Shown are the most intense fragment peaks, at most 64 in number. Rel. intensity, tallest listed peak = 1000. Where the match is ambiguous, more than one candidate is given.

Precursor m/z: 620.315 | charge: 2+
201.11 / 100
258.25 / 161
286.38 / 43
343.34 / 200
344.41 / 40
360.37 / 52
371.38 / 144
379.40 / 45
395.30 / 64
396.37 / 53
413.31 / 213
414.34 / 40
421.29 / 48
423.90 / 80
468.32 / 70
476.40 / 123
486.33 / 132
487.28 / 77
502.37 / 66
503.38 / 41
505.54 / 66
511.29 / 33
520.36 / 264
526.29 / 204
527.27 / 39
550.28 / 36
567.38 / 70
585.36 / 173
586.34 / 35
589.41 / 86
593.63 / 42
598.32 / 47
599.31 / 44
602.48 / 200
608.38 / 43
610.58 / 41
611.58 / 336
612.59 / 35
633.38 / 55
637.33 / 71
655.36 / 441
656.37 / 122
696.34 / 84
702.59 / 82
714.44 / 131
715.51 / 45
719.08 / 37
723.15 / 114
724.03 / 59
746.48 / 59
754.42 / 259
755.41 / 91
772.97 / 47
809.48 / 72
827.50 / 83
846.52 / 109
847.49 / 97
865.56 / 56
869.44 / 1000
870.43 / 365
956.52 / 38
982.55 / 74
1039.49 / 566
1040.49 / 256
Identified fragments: 413.31 is y3 +EQH | 526.29 is y4 +L | 655.36 is y5 +E | 754.42 is y6 +V | 869.44 is y7 +D | 982.55 is y8 +I | 1039.49 is y9 +G | 520.36 is y9^2 | 201.11 is b2 +SL | 258.25 is b3 +G | 371.38 is b4 +I | 486.33 is b5 +D | 585.36 is b6 +V | 714.44 is b7 +E | 827.50 is b8 +L | 956.52 is b9 +E | 395.30 is y3-H2O | 637.33 is y5-H2O | 468.32 is b5-H2O | 567.38 is b6-H2O | 696.34 is b7-H2O | 809.48 is b8-H2O | 343.34 is a4 | 611.58 is parent-H2O^2 | 414.34 is y3 M+1 | 527.27 is y4 M+1 | 586.34 is b6 M+1 | 656.37 is y5 M+1 | 715.51 is b7 M+1 | 755.41 is y6 M+1 | 870.43 is y7 M+1 | 1040.49 is y9 M+1
Proposed sequence: SLGIDVELEQH
Est. probability: 0.99
Lower-ranked matches: none
PTMs: none | Chemical formula: C53H86N14O20 | Theoretical neutral mass: 1238.6143 Da | Share of listed intensity explained: 74% | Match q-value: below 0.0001 | Measured neutral mass: 1238.615 Da | Order taken from the database: S1-L2, Q10-H11

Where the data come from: Cleaved with trypsin. The fragment scans are low resolution (about ±0.5 m/z).